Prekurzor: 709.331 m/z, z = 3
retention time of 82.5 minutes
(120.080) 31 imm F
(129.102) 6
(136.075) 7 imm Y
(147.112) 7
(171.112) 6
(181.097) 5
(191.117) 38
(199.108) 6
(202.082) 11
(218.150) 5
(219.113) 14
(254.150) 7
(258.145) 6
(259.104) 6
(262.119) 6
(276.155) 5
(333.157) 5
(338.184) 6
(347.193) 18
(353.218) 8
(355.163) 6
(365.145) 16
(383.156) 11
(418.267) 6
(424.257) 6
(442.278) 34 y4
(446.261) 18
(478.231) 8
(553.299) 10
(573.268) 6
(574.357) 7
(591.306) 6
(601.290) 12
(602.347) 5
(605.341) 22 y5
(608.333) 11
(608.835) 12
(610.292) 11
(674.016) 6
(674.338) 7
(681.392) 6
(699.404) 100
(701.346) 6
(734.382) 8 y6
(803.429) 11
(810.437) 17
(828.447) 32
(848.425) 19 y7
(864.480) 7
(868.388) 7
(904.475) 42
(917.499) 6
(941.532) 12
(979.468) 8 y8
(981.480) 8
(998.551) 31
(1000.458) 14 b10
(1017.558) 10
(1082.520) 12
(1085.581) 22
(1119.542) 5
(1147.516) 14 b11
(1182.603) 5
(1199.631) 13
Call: DATQIHGGYGFMNEYPVAR, high
PTMs: none | Chemical formula: C94H136N26O29S | Theoretical neutral mass: 2124.9687 Da | Matched intensity: 19% | Cleavages seen: 6 of 18 | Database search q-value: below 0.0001 | Taxon: Mycobacterium tuberculosis | Measured neutral mass: 2124.971 Da | Order taken from the database: D1-G10, P16-R19

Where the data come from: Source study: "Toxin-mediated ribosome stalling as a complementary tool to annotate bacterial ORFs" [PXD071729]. Species: Mycobacterium tuberculosis H37Rv. Proteins were cut into peptides with trypsin. Which instrument? Orbitrap Eclipse.